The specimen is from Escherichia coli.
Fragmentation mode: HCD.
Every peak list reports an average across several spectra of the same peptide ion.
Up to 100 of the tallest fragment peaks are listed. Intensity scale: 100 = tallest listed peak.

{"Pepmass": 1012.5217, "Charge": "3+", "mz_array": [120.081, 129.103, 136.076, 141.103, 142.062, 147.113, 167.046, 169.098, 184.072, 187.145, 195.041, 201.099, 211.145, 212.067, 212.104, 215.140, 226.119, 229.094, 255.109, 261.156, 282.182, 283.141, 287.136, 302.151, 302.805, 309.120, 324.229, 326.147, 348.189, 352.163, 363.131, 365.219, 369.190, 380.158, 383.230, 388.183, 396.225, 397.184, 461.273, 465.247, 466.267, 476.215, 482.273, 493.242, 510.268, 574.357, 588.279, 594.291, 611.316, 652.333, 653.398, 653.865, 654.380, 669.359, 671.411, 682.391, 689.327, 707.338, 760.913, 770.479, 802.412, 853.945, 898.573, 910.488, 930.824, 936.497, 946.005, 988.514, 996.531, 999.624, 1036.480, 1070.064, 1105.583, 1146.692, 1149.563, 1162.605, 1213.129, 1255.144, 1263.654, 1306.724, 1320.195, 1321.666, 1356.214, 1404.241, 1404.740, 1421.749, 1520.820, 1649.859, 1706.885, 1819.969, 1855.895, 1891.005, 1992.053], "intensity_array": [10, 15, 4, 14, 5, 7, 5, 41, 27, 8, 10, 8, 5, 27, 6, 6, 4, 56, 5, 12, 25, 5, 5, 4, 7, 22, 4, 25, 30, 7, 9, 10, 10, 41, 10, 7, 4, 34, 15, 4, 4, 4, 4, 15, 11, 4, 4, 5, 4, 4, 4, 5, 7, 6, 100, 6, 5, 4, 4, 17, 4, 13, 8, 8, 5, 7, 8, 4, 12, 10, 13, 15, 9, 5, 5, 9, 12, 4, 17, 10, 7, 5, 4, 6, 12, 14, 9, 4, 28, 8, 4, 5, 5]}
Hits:
* NNPALTTNAFTAIGEVDC[+57.0215]FTKVPLLSNK	near certain
Mods: carbamidomethylation on C18 | Matched intensity: 83% | Order not fixed by the main ion series: none
Assigned peaks: 147.113 = y1, 261.156 = y2, 348.189 = y3, 461.273 = y4, 574.357 = y5, 671.411 = y6, 770.479 = y7, 898.573 = y8, 999.624 = y9, 1146.692 = y10, 1306.724 = y11, 653.865 = y11^2+, 1421.749 = y12, 1520.820 = y13, 760.913 = y13^2+, 1649.859 = y14, 1706.885 = y15, 853.945 = y15^2+, 1819.969 = y16, 910.488 = y16^2+, 1891.005 = y17, 946.005 = y17^2+, 1992.053 = y18, 996.531 = y18^2+, 1070.064 = y19^2+, 1105.583 = y20^2+, 1162.605 = y21^2+, 1213.129 = y22^2+, 1263.654 = y23^2+, 1320.195 = y24^2+, 1404.241 = y26^2+, 936.497 = y26^3+, 229.094 = b2, 326.147 = b3, 397.184 = b4, 510.268 = b5, 611.316 = b6, 129.103 = y1-H2O, 653.398 = y6-H2O, 654.380 = y6-NH3, 1255.144 = y23-NH3^2+, 212.067 = b2-NH3, 309.120 = b3-NH3, 380.158 = b4-NH3, 493.242 = b5-NH3, 594.291 = b6-NH3, 201.099 = a2, 369.190 = a4, 482.273 = a5, 141.103 = internal PA-CO, 169.098 = internal PA, 187.145 = internal LT-CO, 211.145 = internal PL, 212.104 = internal NP, 215.140 = internal LT, 282.182 = internal PAL, 283.141 = internal NPA, 287.136 = internal TNA, 324.229 = internal PLL, 383.230 = internal PALT, 388.183 = internal TTNA, 396.225 = internal NPAL, 120.081 = immonium F, 1404.740 = y26^2+ iso1